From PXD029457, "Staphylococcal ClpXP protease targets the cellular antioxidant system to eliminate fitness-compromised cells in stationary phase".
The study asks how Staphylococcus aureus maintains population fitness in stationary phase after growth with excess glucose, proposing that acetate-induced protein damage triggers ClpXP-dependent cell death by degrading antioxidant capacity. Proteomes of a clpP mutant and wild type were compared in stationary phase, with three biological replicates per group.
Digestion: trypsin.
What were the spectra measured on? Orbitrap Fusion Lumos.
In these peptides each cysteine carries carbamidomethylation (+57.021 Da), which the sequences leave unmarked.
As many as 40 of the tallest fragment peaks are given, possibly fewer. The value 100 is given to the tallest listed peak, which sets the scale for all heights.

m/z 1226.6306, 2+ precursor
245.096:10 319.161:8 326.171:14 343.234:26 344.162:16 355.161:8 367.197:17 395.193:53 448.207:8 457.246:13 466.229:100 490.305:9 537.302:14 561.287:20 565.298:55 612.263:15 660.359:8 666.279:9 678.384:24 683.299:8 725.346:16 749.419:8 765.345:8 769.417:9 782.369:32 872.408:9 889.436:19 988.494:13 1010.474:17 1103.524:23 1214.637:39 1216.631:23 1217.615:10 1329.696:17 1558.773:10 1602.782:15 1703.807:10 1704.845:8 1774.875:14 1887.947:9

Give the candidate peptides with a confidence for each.
#1 (pyro)-QPSVAVIATGSELLDVNDVLEDGK [0.99]

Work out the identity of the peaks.
y3 = 319.161; y4 = 448.207; y5 = 561.287; y6 = 660.359; y8 = 889.436; y9 = 988.494; y10 = 1103.524; y12 = 1329.696; y15 = 1602.782; y17 = 1774.875; y18 = 1887.947; b4 = 395.193; b5 = 466.229; b6 = 565.298; b7 = 678.384; b8 = 749.419; y8-17 = 872.408; a4 = 367.197; a6 = 537.302; prec-18^2 = 1217.615